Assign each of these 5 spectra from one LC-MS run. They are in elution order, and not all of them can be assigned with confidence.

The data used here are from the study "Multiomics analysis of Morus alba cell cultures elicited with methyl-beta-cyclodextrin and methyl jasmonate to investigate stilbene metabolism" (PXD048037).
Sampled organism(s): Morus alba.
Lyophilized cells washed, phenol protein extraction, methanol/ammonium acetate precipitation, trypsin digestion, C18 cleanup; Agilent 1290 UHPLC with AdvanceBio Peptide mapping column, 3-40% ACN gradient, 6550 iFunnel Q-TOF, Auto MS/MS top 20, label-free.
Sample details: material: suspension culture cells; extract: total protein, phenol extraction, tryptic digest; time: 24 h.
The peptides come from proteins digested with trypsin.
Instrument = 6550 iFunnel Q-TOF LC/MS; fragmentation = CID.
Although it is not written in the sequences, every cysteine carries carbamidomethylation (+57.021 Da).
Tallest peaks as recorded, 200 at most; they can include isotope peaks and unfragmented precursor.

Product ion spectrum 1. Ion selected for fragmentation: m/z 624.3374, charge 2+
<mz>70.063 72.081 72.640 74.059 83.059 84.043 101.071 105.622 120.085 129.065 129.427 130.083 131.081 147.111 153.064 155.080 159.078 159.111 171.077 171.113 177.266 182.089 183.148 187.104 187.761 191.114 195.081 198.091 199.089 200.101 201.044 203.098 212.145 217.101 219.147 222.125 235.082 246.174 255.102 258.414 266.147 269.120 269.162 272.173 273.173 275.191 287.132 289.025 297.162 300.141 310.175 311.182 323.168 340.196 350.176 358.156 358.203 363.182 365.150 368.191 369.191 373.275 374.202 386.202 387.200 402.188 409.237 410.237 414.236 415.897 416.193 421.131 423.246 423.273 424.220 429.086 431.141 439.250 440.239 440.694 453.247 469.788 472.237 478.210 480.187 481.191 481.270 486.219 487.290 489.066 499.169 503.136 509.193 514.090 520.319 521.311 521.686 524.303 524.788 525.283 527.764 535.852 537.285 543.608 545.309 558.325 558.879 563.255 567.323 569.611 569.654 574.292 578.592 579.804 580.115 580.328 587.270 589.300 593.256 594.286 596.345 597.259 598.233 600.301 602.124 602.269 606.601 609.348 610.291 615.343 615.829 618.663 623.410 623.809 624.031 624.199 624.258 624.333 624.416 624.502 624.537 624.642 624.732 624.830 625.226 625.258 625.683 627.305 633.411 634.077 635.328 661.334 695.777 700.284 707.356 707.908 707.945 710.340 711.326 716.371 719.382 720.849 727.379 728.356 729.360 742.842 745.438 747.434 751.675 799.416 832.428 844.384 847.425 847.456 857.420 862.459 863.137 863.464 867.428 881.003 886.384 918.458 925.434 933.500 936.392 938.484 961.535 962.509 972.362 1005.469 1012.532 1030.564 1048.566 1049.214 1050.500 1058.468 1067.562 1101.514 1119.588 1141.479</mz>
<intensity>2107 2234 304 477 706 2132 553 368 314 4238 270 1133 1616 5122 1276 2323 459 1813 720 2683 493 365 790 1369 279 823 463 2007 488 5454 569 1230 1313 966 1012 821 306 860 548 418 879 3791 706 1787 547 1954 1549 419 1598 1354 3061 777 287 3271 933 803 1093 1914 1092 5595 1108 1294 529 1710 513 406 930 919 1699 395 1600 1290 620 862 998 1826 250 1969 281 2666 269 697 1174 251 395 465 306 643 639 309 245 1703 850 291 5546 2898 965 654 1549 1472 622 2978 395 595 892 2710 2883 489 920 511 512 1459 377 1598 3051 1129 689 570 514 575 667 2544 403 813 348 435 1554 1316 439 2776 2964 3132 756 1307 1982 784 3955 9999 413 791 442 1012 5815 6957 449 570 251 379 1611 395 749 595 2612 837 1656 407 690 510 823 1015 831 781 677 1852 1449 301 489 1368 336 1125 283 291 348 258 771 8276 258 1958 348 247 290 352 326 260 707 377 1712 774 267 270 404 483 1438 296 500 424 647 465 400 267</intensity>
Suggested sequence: AGASVN[+0.9840]NIPLYK
Match confidence: fairly high, 95%
Other contenders: none found
Fragment ions:
y1+	147.11
y2+	310.18
y4+	520.32
y6+	747.43
y7+	862.46
y8+	961.54
y8++	481.27
y9+	1048.57
y9++	524.79
y10+	1119.59
b2+	129.07
b3+	200.10
b4+	287.13
b5+	386.20
b8+	728.36
b10+	938.48
y9-H2O+	1030.56
y11-H2O++	579.80
b3-H2O+	182.09
b4-H2O+	269.12
b5-H2O+	368.19
b7-H2O+	597.26
b7-NH3+	598.23
b8-H2O+	710.34
b8-NH3+	711.33
a2+	101.07
parent-NH3++	615.83
parent++	624.33
int. IPLY	487.29
Imm-P	70.06
Imm-V	72.08
y2+ isotope	311.18
b5-H2O+ isotope	369.19
b8+ isotope	729.36
y7+ isotope	863.46

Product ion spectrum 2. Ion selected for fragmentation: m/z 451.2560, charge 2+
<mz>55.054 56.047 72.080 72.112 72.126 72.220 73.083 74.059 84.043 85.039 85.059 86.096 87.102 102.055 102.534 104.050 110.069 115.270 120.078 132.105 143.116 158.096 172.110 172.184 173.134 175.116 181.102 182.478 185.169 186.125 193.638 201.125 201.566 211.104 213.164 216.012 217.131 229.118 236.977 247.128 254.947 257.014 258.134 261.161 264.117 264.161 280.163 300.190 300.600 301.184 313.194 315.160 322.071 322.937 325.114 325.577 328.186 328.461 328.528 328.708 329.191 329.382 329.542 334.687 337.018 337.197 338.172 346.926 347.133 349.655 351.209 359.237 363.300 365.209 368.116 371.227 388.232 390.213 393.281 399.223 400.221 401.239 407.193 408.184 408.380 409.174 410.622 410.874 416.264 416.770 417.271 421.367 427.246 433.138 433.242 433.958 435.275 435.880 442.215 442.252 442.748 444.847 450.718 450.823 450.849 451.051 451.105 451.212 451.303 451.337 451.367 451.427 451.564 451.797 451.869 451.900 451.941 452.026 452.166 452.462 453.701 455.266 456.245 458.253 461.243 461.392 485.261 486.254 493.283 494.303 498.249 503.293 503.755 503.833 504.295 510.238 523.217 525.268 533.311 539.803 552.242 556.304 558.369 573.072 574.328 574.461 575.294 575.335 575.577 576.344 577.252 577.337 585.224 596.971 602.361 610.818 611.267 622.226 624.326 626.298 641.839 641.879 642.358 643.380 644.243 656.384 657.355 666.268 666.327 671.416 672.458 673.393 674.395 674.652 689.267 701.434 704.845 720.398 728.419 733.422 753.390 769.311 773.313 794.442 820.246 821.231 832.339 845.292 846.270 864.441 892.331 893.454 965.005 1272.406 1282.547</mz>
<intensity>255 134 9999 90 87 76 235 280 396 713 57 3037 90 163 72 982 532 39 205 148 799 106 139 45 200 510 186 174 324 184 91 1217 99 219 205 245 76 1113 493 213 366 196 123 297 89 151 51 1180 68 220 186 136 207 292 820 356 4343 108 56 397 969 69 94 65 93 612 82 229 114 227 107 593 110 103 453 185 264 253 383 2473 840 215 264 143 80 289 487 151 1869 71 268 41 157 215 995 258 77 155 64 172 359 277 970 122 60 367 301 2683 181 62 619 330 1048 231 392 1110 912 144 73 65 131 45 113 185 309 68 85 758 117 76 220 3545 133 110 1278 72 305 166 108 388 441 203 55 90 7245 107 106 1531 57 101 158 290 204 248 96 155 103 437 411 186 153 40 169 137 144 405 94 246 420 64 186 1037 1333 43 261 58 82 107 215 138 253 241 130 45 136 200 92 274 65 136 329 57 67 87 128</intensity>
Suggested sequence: [+27.9949]-SIVASGLAR
Match confidence: fairly high, 90%
Other contenders: none found
Fragment ions:
y1+	175.12
y3+	359.24
y4+	416.26
y5+	503.29
y6+	574.33
y7+	673.39
b2+	229.12
b3+	328.19
b4+	399.22
b5+	486.25
b2-H2O+	211.10
b6-H2O+	525.27
a2+	201.13
a3+	300.19
a4+	371.23
parent-H2O++	442.25
parent-NH3++	442.75
Imm-V	72.08
Imm-L/I	86.10
y4+ isotope	417.27
y5+ isotope	504.30
y6+ isotope	575.34
y6+ 2nd isotope	576.34

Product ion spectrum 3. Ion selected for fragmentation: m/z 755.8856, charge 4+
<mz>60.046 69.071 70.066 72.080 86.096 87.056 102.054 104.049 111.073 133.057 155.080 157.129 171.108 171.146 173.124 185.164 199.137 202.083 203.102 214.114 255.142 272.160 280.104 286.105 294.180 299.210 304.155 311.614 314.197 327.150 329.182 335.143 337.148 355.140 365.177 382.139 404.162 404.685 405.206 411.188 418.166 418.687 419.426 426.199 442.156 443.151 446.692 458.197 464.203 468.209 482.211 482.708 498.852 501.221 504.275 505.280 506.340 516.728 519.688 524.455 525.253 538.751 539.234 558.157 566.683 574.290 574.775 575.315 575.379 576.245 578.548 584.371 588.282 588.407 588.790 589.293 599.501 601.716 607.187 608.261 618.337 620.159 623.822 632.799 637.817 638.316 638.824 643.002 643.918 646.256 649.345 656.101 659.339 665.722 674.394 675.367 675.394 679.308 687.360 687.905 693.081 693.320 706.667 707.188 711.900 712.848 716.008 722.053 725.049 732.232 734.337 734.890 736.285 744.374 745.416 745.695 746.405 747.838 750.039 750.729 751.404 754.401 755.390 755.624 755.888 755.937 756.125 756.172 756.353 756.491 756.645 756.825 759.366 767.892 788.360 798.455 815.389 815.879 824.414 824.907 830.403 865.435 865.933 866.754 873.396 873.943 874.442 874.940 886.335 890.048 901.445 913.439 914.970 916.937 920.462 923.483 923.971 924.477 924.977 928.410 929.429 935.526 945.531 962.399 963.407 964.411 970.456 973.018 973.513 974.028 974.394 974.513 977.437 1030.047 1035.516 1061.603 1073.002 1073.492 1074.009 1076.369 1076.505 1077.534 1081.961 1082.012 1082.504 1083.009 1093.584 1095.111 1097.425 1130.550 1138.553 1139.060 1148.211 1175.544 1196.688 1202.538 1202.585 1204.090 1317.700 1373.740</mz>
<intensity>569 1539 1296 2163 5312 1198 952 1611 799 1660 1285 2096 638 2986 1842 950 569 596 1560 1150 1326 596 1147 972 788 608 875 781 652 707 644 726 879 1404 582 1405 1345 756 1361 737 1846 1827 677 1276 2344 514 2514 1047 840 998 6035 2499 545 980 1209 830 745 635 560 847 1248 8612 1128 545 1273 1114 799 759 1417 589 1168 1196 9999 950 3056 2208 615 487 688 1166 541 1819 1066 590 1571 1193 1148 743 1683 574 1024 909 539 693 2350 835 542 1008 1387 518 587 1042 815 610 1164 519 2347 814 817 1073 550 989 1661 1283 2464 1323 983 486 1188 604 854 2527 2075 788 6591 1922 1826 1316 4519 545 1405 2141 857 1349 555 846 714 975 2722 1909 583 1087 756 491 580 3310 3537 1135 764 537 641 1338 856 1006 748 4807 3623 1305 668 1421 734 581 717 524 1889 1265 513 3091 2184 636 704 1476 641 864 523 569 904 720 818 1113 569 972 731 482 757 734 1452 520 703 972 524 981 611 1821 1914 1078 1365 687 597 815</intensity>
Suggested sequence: [+27.9949]-SMTHHNVGALVVVNSEEDKSIAGIVTER
Match confidence: very low, 35%
Other contenders: S[+27.9949]MTHHNVGALVVVNSEEDKSIAGIVTER [very low, 30%]; SMT[+27.9949]HHNVGALVVVNSEEDKSIAGIVTER [very low, 10%]
Fragment ions (first sequence):
y3+	405.21
y4+	504.28
y6+	674.39
y7+	745.42
y9+	945.53
y12+	1317.70
y15++	824.41
y16++	873.94
y17++	923.48
y18++	973.02
y21++	1093.58
b6+	736.29
b8++	446.69
b9+	963.41
b9++	482.21
b10+	1076.51
b10++	538.75
b11+	1175.54
b11++	588.28
b12++	637.82
b13++	687.36
b14++	744.37
b17++	916.94
b20++	1082.01
b21++	1138.55
b21+++	759.37
b23++	1202.59
y6-NH3++	329.18
y16-NH3++	865.44
y17-NH3++	914.97
b20-H2O++	1073.00
int. NS	202.08
int. SIA	272.16
Imm-V	72.08
Imm-L/I	86.10
Imm-N	87.06
Imm-E	102.05
y4+ isotope	505.28
b12++ isotope	638.32
y6+ isotope	675.39
y16-NH3++ isotope	865.93
y16++ isotope	874.44
y16++ 2nd isotope	874.94
b9+ isotope	964.41
y18++ isotope	973.51
b21++ isotope	1139.06

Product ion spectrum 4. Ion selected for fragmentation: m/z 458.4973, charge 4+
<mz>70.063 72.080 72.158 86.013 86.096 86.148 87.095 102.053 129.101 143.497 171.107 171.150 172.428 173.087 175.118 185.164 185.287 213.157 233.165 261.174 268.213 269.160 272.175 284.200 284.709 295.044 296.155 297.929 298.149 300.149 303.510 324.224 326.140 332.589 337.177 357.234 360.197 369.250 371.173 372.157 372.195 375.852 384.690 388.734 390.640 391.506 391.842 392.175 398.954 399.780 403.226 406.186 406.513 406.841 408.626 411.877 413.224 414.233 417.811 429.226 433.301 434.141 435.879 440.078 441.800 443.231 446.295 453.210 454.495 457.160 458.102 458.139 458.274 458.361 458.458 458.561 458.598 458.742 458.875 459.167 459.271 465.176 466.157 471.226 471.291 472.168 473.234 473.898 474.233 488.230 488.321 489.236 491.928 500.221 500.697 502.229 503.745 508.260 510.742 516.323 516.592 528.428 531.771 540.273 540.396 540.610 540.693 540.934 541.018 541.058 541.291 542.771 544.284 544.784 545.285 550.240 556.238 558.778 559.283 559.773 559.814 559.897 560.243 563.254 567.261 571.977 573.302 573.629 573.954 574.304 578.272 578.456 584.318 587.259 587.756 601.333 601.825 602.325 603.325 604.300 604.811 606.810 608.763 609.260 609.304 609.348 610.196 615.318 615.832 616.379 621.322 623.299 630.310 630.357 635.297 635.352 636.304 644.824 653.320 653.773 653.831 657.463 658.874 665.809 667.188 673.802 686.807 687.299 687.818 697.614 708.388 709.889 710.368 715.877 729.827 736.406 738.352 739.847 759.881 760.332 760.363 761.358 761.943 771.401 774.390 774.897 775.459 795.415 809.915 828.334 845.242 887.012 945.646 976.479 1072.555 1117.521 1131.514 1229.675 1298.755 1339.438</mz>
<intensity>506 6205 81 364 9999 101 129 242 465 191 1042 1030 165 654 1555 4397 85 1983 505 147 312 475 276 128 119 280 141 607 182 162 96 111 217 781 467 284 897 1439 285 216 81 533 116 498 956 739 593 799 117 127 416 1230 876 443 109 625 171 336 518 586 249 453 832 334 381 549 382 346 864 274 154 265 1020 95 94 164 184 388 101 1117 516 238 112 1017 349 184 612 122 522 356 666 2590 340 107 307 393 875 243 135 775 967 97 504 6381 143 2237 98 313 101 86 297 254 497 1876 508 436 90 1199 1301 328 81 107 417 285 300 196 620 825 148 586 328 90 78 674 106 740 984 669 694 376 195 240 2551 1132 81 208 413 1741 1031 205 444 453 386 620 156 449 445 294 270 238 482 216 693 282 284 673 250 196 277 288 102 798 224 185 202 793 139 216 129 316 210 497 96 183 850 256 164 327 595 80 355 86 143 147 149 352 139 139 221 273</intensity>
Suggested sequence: unassigned

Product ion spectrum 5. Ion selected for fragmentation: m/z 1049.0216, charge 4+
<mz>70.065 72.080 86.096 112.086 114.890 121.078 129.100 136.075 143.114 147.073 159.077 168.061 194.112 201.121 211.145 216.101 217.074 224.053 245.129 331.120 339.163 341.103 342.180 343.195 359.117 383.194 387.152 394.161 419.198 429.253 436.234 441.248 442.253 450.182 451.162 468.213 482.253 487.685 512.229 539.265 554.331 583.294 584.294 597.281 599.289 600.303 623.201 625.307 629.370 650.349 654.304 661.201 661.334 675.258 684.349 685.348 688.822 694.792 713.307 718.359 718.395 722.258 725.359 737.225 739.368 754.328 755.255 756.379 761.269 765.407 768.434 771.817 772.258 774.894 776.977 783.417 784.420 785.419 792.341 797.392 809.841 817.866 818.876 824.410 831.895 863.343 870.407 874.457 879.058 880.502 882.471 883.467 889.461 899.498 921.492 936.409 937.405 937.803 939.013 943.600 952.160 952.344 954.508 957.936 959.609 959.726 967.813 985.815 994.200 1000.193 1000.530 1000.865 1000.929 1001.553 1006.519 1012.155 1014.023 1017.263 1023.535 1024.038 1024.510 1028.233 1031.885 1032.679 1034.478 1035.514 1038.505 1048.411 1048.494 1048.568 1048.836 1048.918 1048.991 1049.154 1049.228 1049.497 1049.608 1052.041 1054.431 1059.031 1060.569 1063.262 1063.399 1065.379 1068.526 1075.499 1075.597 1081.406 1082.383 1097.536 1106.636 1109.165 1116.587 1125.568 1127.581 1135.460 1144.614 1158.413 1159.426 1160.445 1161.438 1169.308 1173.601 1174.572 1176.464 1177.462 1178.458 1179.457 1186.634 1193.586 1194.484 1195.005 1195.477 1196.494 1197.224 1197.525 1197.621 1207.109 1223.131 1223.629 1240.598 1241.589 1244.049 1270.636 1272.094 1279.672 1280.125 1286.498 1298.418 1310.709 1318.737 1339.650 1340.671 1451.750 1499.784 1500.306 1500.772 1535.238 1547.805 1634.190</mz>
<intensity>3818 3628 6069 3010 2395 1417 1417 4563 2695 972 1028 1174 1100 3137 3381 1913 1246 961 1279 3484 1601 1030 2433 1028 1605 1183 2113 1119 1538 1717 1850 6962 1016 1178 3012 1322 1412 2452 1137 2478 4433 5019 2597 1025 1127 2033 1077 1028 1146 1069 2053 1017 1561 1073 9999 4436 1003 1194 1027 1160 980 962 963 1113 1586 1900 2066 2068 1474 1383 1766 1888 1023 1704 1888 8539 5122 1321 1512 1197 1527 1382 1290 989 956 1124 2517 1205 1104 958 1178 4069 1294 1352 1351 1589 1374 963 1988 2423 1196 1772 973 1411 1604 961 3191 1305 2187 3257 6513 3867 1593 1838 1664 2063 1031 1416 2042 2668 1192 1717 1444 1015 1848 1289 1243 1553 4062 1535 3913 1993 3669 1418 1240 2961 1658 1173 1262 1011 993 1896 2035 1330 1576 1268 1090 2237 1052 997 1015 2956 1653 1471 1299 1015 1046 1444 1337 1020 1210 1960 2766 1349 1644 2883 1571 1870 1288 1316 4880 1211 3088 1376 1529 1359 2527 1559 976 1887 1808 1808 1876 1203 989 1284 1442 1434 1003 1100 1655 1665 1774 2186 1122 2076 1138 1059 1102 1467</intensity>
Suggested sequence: EETNSNDQYLPPFVIVDEN[+0.9840]GKPVGPIVDGDAVVTFNFR
Match confidence: low, 50%
Other contenders: EETNSNDQYLPPFVIVDENGKPVGPIVDGDAVVTFNFR picked at isotope +1 [very low, 25%]
Fragment ions (first sequence):
y3+	436.23
y4+	583.29
y5+	684.35
y6+	783.42
y7+	882.47
y9+	1068.53
y10+	1125.57
y11+	1240.60
y12+	1339.65
y20++	1052.04
y21++	1116.59
y23++	1223.63
y27++	1451.75
y28++	1500.31
y32+++	1173.60
b6+	675.26
b9+	1081.41
b10+	1194.48
y3-NH3+	419.20
y6-H2O+	765.41
y12-H2O++	661.33
y13-NH3++	718.36
y29-H2O++	1547.81
b9-H2O+	1063.40
b10-H2O+	1176.46
b10-NH3+	1177.46
int. PPF	342.18
int. VDGD	387.15
int. PPFV	441.25
int. PPFVI	554.33
Imm-P	70.07
Imm-V	72.08
Imm-L/I	86.10
Imm-R-NH3	112.09
Imm-Y	136.08
int. PPFV isotope	442.25
y4+ isotope	584.29
y5+ isotope	685.35
y6+ isotope	784.42
y6+ 2nd isotope	785.42
b10-NH3+ isotope	1178.46
b10-NH3+ 2nd isotope	1179.46
b10+ isotope	1195.48